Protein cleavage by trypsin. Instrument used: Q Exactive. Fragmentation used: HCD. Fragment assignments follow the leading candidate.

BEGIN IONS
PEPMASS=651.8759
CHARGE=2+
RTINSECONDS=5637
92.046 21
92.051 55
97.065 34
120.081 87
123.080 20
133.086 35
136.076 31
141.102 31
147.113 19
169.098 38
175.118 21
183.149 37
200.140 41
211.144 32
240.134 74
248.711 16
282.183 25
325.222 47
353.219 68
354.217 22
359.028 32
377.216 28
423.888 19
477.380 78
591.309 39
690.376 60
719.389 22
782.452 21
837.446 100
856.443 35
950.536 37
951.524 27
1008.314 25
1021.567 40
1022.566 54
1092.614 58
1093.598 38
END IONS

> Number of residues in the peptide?
Peptide length = 12 residues.

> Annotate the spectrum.
mz,ion
175.118,y1
377.216,y3
591.309,y5
690.376,y6
837.446,y7
950.536,y8
1021.567,y9
1092.614,y10
211.144,b2
282.183,b3
353.219,b4
183.149,a2
325.222,a4
141.102,int PA-CO
169.098,int PA
240.134,int PAA
120.081,Imm-F

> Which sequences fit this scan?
{"LPAALFVVDTTR": "99%"}

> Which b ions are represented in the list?
b2, b3 and b4.

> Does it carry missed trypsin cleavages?
Count: 0.

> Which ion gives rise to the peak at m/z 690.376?
m/z 690.376: y6, the last 6 residues (VVDTTR), charge 1+.